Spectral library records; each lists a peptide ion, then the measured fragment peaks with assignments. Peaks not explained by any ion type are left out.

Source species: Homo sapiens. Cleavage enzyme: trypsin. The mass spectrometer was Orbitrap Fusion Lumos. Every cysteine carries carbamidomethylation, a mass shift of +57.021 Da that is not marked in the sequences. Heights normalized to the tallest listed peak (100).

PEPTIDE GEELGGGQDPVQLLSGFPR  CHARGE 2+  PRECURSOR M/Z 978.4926
1113.639:100(y10) 1527.792:43(y15) 563.294:40(y5) 676.377:32(y6)
917.519:30(y8) 1228.671:25(y11) 316.113:25(b3) 272.171:24(y2)
789.463:21(y7) 187.071:21(b2) 1470.771:15(y14) 175.118:15(y1)
159.076:14(a2) 476.262:12(y4) 255.145:10(y2-17) 1211.649:9(y11-17)
169.132:8(internal PV-28) 197.126:8(internal PV)
Confidence: firm

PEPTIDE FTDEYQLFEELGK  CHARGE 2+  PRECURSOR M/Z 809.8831
722.370:100(y6) 221.128:97(a2) 835.455:88(y7) 1126.578:66(y9)
204.133:63(y2) 963.515:52(y8) 1370.644:50(y11) 575.301:49(y5)
317.218:49(y3) 946.486:44(y8-17) 249.122:43(b2) 446.261:42(y4)
245.077:40(internal DE) 217.081:33(internal TD) 493.192:31(b4) 136.075:29(immonium Y)
364.151:28(b3) 406.161:24(internal FEE) 292.128:24(internal YQ) 231.112:20(b2-18)
277.116:19(internal FE) 519.245:18(internal LFEE) 536.199:16(internal DEYQ) 428.251:14(y4-18)
465.195:13(a4) 147.113:13(y1) 408.139:12(internal DEY)
Confidence: firm

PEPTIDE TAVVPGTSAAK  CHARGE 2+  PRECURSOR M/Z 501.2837
631.340:100(y7) 129.102:88(y1-18) 173.092:56(b2) 272.160:45(b3)
147.112:38(y1) 201.122:38(y2-17) 218.149:32(y2) 130.086:27(y1-17)
145.097:26(a2) 459.257:21(y5-18)
Confidence: firm